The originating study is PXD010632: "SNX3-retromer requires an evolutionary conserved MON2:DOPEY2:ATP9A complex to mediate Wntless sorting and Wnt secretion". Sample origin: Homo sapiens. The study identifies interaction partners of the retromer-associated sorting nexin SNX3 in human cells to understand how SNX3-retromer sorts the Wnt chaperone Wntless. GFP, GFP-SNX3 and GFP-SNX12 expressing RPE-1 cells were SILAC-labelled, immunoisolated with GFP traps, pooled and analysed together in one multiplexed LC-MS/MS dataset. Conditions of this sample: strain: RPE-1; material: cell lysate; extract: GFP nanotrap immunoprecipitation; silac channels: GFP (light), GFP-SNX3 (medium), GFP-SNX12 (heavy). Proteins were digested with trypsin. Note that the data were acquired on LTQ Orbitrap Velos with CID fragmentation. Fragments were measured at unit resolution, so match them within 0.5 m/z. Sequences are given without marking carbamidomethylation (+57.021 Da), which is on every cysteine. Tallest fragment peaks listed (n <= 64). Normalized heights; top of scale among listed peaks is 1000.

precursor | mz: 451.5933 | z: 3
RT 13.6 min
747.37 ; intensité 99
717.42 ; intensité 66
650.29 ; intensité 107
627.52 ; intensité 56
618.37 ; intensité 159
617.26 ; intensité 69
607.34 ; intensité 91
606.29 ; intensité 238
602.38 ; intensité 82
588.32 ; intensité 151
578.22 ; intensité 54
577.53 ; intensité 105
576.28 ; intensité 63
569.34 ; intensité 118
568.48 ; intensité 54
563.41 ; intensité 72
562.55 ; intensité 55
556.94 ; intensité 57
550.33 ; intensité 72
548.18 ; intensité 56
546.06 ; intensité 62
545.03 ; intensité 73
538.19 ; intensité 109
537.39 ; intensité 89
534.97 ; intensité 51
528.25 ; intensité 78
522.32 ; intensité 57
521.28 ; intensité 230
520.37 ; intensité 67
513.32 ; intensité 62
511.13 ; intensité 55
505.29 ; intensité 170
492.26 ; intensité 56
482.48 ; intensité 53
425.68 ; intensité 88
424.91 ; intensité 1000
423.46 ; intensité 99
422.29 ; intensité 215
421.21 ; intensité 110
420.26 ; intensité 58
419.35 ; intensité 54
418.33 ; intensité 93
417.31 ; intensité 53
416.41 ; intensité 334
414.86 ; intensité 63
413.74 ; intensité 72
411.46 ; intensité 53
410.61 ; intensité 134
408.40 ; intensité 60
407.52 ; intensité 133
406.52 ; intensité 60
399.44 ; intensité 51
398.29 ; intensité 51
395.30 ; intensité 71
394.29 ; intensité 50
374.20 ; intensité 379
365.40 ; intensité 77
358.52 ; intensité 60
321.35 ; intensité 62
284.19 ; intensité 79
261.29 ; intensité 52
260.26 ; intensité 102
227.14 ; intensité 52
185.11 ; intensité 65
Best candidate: SR(+10.01)PAPSPESIK(+8.01)R(+10.01)
Probability correct: 0.99
Could also be: none close
Modified residues: a heavy SILAC label on R2, a heavy SILAC label on K11 and a heavy SILAC label on R12
Chemical formula: C38[13C]18H97N9[15N]10O18
Calculated mass: 1351.7566 Da
Mass error: +1.1 ppm
Cleavages seen: 7 of 11
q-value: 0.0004
From protein: ATP-dependent RNA helicase DDX54 (DDX54, Q8TDD1)
Position in protein: 522-533
Observed mass: 1351.758 Da
Order not shown by the fragments: S1-R2, P3-A4, S9-K11
Annotated peaks: 185.11 -> y1+; 521.28 -> y4+; 650.29 -> y5+; 747.37 -> y6+; 374.20 -> y6++; 550.33 -> y10++; 422.29 -> b4+; 260.26 -> b5++; 606.29 -> b6+; 522.32 -> y4+ isotope; 607.34 -> b6+ isotope